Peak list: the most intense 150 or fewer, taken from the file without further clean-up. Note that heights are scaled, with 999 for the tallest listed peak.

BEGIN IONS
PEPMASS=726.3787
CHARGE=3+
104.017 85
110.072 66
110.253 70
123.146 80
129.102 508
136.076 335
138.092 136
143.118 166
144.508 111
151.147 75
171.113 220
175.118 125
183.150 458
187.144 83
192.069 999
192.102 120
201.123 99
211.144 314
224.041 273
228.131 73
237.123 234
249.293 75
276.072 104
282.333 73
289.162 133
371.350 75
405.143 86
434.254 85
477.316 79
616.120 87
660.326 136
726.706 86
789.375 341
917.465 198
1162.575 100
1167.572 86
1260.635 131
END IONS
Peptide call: YTVDRLGLENVKEELENR, fairly confident
Modified residues: none | Molecular formula: C93H153N27O33 | Calculated mass: 2176.1124 Da | Error: +0.9 ppm | From protein: Sulfite reductase [NADPH] hemoprotein beta-component (cysI, O32213) | Location: 309-326 | Organism: Bacillus subtilis
Matched peaks: imm(Y) at 136.076 | y1 at 175.118 | a2 at 237.123 | y2 at 289.162 | y5 at 660.326 | y6 at 789.375 | y7 at 917.465 | b11 at 1260.635

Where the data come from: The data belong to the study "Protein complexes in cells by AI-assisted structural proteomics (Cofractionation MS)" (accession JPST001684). Material from Bacillus subtilis subsp. subtilis str. 168 was analysed. Recorded for this sample: strain: 168. Digestion: trypsin. Instrument used: Q Exactive.